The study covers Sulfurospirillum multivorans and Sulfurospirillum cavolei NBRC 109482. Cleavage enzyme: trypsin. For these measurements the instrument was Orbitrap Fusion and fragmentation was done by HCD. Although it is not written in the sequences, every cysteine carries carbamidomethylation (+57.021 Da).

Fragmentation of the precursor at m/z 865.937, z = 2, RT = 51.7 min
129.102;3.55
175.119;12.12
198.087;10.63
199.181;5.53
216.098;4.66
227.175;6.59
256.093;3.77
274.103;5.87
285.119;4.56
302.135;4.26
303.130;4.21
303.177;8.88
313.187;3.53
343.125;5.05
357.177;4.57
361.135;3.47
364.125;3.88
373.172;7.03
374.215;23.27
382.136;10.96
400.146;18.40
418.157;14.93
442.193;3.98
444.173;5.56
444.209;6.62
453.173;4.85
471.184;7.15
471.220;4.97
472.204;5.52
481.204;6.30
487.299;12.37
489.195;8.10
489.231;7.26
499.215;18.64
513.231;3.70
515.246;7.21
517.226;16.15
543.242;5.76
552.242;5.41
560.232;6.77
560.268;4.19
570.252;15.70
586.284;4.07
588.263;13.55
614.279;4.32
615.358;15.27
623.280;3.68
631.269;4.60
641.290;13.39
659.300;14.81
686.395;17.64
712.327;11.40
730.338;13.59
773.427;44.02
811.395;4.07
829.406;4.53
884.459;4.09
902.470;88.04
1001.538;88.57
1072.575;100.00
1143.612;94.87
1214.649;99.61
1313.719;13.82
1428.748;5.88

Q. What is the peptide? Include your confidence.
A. GSASDVAAAVESAQIAQR
How sure: high, 99%

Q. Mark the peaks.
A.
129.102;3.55 [none]
175.119;12.12 [y1]
198.087;10.63 [b3-H2O]
199.181;5.53 [none]
216.098;4.66 [b3]
227.175;6.59 [none]
256.093;3.77 [int. ASD-H2O]
274.103;5.87 [int. ASD]
285.119;4.56 [b4-H2O]
302.135;4.26 [int. SDV]
303.130;4.21 [b4]
303.177;8.88 [y2]
313.187;3.53 [int. AQI]
343.125;5.05 [none]
357.177;4.57 [int. DVAA]
361.135;3.47 [int. SASD]
364.125;3.88 [none]
373.172;7.03 [int. ASDV]
374.215;23.27 [y3]
382.136;10.96 [none]
400.146;18.40 [b5-H2O]
418.157;14.93 [b5]
442.193;3.98 [none]
444.173;5.56 [none]
444.209;6.62 [none]
453.173;4.85 [none]
471.184;7.15 [none]
471.220;4.97 [none]
472.204;5.52 [none]
481.204;6.30 [none]
487.299;12.37 [y4]
489.195;8.10 [none]
489.231;7.26 [a6]
499.215;18.64 [b6-H2O]
513.231;3.70 [none]
515.246;7.21 [none]
517.226;16.15 [b6]
543.242;5.76 [none]
552.242;5.41 [none]
560.232;6.77 [none]
560.268;4.19 [a7]
570.252;15.70 [b7-H2O]
586.284;4.07 [none]
588.263;13.55 [b7]
614.279;4.32 [none]
615.358;15.27 [y5]
623.280;3.68 [none]
631.269;4.60 [none]
641.290;13.39 [b8-H2O]
659.300;14.81 [b8]
686.395;17.64 [y6]
712.327;11.40 [b9-H2O]
730.338;13.59 [b9]
773.427;44.02 [y7]
811.395;4.07 [b10-H2O]
829.406;4.53 [b10]
884.459;4.09 [y8-H2O]
902.470;88.04 [y8]
1001.538;88.57 [y9]
1072.575;100.00 [y10]
1143.612;94.87 [y11]
1214.649;99.61 [y12]
1313.719;13.82 [y13]
1428.748;5.88 [y14]

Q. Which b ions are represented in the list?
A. b3, b4, b5, b6, b7, b8, b9 and b10.

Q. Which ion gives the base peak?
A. The ion at m/z 1072.575 is y10, corresponding to the last 10 residues (AVESAQIAQR), charge 1+.

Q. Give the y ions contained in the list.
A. y1, y2, y3, y4, y5, y6, y7, y8, y9, y10, y11, y12, y13 and y14.

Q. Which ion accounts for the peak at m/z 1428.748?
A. The ion y14 accounts for m/z 1428.748: the last 14 residues (DVAAAVESAQIAQR), charge 1+.